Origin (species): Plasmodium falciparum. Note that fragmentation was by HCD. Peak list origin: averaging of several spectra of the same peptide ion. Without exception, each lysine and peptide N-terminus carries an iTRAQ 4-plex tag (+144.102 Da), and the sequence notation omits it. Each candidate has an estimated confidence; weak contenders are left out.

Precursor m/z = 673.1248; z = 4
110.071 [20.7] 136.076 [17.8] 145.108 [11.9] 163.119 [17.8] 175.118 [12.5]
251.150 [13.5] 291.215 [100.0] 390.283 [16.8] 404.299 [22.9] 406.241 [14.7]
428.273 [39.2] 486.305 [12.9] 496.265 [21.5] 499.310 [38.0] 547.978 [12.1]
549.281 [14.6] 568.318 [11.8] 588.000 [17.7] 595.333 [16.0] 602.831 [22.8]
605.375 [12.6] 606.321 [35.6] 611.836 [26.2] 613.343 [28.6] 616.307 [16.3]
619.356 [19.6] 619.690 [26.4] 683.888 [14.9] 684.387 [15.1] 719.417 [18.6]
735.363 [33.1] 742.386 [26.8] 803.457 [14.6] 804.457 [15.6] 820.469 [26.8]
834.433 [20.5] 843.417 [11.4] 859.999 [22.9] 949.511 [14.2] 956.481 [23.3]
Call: IEVTFTVDKNGILHVEAEDK
Confidence: probable, 90%
Monoisotopic mass: 2688.4700 Da; Share of listed intensity explained: 38%; Residues whose order the peaks leave open: I1-V3, T4-I12, A17-E18
Annotation: {"291.215": "y1", "406.241": "y2", "606.321": "y4", "735.363": "y5", "834.433": "y6", "486.305": "b3", "803.457": "b12^2", "859.999": "b13^2", "619.356": "b14^3", "110.071": "immonium H", "145.108": "cleaved tag", "619.690": "b14^3+i"}